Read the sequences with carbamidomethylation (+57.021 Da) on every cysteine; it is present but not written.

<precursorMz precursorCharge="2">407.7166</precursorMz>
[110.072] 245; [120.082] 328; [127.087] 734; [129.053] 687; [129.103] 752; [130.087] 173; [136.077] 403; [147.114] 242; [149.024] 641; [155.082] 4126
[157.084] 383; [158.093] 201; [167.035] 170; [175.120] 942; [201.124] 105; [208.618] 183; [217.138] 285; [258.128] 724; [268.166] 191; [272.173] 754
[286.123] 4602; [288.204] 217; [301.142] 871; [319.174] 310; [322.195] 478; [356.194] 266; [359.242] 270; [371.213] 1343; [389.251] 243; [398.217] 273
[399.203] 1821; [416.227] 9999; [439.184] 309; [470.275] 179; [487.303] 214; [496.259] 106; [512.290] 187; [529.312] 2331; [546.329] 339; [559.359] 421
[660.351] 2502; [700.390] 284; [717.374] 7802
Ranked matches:
* PGMLPGSR [99%]
Formula: C34H59N11O10S
Error: +2.4 ppm
Share of listed intensity explained: 74%
Protein's organism: Homo sapiens
Precursor neutral mass: 813.419 Da
Stretches of unproven order: G6-S7
Interpreted peaks:
mz,ion
175.12,y1
319.17,y3
416.23,y4
208.62,y4^2
529.31,y5
660.35,y6
717.37,y7
155.08,b2
286.12,b3
496.26,b5
158.09,y1-NH3
398.22,y4-H2O
512.29,y5-NH3
127.09,a2
258.13,a3
268.17,int(LPG)

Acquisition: organism=Homo sapiens. Proteins were digested with trypsin. Ion dissociation was performed by HCD.